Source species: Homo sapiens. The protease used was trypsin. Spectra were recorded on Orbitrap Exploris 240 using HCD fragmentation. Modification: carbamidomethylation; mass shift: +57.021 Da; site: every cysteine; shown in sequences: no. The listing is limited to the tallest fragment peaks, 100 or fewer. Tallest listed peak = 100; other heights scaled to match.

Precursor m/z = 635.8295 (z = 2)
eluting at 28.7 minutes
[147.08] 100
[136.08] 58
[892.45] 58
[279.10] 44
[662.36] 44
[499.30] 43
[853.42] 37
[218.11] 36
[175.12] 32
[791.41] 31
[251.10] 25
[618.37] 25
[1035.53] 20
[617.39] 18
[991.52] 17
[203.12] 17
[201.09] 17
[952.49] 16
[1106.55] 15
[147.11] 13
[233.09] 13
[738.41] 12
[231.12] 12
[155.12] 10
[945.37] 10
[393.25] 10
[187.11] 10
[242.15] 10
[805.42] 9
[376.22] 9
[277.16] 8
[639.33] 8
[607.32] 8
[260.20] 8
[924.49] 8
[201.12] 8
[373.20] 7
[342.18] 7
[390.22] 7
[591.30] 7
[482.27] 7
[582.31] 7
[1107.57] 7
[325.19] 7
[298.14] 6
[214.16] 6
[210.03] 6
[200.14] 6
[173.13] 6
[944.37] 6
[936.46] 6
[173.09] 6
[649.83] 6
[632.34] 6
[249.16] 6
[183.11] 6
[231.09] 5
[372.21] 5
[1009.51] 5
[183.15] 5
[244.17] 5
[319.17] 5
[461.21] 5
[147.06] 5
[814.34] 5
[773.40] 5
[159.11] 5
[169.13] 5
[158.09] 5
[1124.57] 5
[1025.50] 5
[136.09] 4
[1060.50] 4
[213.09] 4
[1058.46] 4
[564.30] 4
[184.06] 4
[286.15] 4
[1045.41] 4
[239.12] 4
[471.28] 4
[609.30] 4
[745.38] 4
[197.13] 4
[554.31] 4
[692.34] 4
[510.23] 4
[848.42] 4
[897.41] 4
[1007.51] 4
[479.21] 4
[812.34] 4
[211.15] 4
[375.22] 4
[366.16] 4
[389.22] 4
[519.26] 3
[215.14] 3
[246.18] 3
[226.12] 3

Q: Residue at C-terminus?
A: Residue: glutamine (Q).

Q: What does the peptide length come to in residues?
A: 12 amino acid residues.

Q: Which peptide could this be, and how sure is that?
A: VMITHGVDVTAQ 0.98

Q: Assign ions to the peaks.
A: 147.08: y1 | 201.09: y2-17 | 203.12: a2 | 218.11: y2 | 554.31: a5 | 564.30: b5-18 | 582.31: b5 | 639.33: b6 | 738.41: b7 | 853.42: b8 | 924.49: a9 | 952.49: b9 | 1035.53: b10-18 | 1124.57: b11

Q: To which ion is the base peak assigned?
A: The ion observed at m/z 147.08 is y1. It represents the last residue (Q), charge 1+.

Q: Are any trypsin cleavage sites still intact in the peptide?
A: Missed sites: 0.

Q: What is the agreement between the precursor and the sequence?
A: The m/z should be 635.8266 in theory, so the error is +4.5 ppm.